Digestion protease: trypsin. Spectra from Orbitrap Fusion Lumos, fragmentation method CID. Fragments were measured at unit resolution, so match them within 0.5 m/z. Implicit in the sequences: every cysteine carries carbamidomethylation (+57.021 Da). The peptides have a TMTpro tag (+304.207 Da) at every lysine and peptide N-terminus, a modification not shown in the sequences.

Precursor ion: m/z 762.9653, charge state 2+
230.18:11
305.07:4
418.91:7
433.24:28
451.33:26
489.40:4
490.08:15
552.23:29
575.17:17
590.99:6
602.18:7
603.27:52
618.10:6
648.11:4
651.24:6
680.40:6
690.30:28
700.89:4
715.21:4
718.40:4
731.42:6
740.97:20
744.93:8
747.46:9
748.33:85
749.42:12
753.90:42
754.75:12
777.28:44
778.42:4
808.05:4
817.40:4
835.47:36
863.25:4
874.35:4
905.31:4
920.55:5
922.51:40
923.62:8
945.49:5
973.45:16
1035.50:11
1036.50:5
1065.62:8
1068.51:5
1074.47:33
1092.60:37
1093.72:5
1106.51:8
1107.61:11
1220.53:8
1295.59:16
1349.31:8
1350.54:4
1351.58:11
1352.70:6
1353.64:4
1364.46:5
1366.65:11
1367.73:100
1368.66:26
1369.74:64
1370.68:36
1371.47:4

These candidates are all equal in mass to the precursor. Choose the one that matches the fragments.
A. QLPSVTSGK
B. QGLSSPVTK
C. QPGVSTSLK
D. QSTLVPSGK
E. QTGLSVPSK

B fits best.

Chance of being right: 0.99
Ion assignments: 433.24 b1 | 451.33 y1 | 490.08 b2 | 552.23 y2 | 575.17 a3 | 603.27 b3 | 651.24 y3 | 690.30 b4 | 731.42 y4-NH3 | 748.33 y4 | 749.42 y4 M+1 | 753.90 precursor-H2O++ | 777.28 b5 | 778.42 b5 M+1 | 817.40 y5-H2O | 835.47 y5 | 874.35 b6 | 905.31 y6-NH3 | 922.51 y6 | 923.62 y6 M+1 | 945.49 a7 | 973.45 b7 | 1035.50 y7 | 1036.50 y7 M+1 | 1074.47 b8 | 1092.60 y8 | 1093.72 y8 M+1